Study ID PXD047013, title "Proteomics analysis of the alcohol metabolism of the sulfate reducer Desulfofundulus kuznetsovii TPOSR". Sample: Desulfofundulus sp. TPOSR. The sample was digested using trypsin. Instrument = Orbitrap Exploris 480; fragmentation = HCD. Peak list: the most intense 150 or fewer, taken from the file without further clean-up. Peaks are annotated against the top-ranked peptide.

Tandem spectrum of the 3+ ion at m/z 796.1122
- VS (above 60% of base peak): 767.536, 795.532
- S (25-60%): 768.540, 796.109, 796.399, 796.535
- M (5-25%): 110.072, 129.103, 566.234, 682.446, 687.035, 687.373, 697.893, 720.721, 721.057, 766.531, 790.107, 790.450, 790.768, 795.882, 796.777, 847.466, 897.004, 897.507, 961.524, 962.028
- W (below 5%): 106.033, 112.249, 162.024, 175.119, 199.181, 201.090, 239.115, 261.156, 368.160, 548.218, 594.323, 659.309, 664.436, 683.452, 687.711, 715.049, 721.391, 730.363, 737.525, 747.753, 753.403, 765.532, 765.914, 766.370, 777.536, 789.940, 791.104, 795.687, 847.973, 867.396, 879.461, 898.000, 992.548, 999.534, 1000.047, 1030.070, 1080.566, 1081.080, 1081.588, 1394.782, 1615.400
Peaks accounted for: y2+ +NK at 261.156 | y13+ at 1394.782 | y13++ at 697.893 | y16++ +DAL at 847.466 | y17++ +V at 897.004 | y18++ +E at 961.524 | y19+++ +H at 687.035 | y20++ +T at 1080.566 | y20+++ at 720.721 | b5+ at 594.323 | b8+ +VDA at 879.461 | b9+ +L at 992.548 | b19++ at 999.534 | y1-H2O+ at 129.103 | a2+ at 199.181 | precursor-H2O+++ at 790.107 | precursor+++ at 796.109 | internal THE at 368.160 | imm. H at 110.072 | y19+++ isotope at 687.373 | y19+++ 2nd isotope at 687.711 | y20+++ isotope at 721.057 | y20+++ 2nd isotope at 721.391 | y16++ isotope at 847.973 | y17++ isotope at 897.507 | y18++ isotope at 962.028
Peptide: LITHEVDALPVVRPVEGGDKNK
Match probability: 90%
Modifications: none
Precursor error: +5.5 ppm
Bond coverage: 9 of 21
Observed mass: 2385.315 Da